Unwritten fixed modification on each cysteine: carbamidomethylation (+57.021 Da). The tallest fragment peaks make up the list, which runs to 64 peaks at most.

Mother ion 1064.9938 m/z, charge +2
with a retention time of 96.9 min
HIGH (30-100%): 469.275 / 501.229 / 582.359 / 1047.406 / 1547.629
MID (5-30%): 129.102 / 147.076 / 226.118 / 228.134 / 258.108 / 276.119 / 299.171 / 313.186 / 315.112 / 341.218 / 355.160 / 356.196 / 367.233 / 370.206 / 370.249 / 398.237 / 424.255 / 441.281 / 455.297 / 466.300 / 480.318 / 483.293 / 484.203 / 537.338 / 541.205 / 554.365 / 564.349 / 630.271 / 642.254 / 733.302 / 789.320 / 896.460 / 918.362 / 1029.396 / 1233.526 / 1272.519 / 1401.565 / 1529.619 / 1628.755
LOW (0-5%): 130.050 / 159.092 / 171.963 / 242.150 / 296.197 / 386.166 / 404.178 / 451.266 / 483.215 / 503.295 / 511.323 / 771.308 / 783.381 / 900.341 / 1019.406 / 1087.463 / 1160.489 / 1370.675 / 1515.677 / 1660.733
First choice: GALGVAIPGCPETFEEPQEQ
P(correct): 99%
Mods: only the fixed ones | Calculated monoisotopic mass: 2127.9783 Da | Matched intensity: 69% | Measured neutral mass: 2127.973 Da | Specificity: one end was not made by the enzyme
Matched peaks:
147.076  y1
276.119  y2
404.178  y3
501.229  y4
630.271  y5
1233.526  y10
1547.629  y13
242.150  b3
299.171  b4
398.237  b5
469.275  b6
582.359  b7
896.460  b10
1370.675  b14
1628.755  b16
130.050  y1-NH3
258.108  y2-H2O
386.166  y3-H2O
483.215  y4-H2O
484.203  y4-NH3
1529.619  y13-H2O
451.266  b6-H2O
564.349  b7-H2O
441.281  a6
554.365  a7
226.118  PQ internal
228.134  GVA internal
315.112  PGC internal
341.218  ALGV internal
355.160  EPQ internal
541.205  PGCPE internal
642.254  PGCPET internal
733.302  PETFEE internal

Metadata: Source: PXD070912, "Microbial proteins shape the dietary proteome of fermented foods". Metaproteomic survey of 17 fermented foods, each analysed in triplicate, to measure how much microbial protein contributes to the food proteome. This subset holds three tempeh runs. Experimental condition: material: tempeh; extract: SDS lysate, S-Trap tryptic peptides. Proteins were cut into peptides with trypsin. Measured on Orbitrap Exploris 480 (HCD).